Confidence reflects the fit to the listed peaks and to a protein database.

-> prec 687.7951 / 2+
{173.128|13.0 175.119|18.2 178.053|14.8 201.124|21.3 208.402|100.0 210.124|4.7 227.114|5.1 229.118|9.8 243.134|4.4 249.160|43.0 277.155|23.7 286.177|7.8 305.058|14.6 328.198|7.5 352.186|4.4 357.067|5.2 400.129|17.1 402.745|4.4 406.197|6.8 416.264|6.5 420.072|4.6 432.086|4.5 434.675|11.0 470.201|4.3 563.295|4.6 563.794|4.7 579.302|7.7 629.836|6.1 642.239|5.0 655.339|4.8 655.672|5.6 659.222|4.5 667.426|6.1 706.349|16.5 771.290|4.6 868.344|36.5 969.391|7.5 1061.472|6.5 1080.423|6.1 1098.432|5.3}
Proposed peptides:
1) YLETPGDENEHA: confident
Modified residues: none | Chemical formula: C58H83N15O24 | Monoisotopic mass: 1373.5735 Da | Explained intensity: 33% | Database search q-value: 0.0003 | Measured neutral mass: 1373.576 Da | Specificity: one end was not made by the enzyme | Stretches of unproven order: Y1-L2, G6-E8, N9-E10, H11-A12
Interpreted peaks: a(2) (249.160), y(8) (868.344), b(2) (277.155), y(8)^2+ (434.675), y(9) (969.391), b(3) (406.197), y(10)-H2O (1080.423), y(10) (1098.432), y(2) (227.114), int(PGDENE) (642.239), y(7) (771.290), y(4) (470.201)

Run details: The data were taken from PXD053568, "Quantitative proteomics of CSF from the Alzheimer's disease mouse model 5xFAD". Sample origin: Mus musculus. Protein digestion was performed with trypsin. The measurements used Q Exactive HF as the mass spectrometer and HCD for fragmentation.